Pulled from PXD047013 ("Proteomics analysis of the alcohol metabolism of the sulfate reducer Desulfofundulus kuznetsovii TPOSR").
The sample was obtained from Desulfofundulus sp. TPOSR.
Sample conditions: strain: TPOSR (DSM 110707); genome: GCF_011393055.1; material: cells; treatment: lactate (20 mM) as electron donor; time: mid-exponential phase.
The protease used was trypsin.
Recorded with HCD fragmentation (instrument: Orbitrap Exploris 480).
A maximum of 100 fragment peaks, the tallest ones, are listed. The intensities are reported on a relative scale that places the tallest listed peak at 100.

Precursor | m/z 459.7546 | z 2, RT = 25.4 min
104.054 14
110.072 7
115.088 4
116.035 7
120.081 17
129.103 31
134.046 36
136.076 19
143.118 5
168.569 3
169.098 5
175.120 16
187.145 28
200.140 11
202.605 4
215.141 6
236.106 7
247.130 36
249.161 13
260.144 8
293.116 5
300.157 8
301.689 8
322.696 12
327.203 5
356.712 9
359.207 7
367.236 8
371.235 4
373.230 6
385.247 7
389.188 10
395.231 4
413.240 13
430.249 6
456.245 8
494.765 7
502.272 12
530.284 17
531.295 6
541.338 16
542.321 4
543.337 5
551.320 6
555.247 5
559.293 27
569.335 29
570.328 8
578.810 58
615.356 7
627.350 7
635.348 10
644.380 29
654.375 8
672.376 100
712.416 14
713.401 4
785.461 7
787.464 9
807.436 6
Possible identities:
  MKELGIID [very strong]
Calculated monoisotopic mass: 917.4892 Da | Error: +5.9 ppm | Share of listed intensity explained: 41% | Bonds covered: 7 of 7 | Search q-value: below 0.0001 | Measured neutral mass: 917.495 Da
Explained peaks: 672.376 b6, 134.046 y1, 247.130 y2, 644.380 a6, 559.293 b5, 104.054 imm(M), 413.240 internal ELGI, 502.272 b4, 389.188 b3, 787.464 y7, 260.144 b2, 300.157 internal ELG, 654.375 b6-H2O, 785.461 b7, 116.035 y1-H2O, 531.295 a5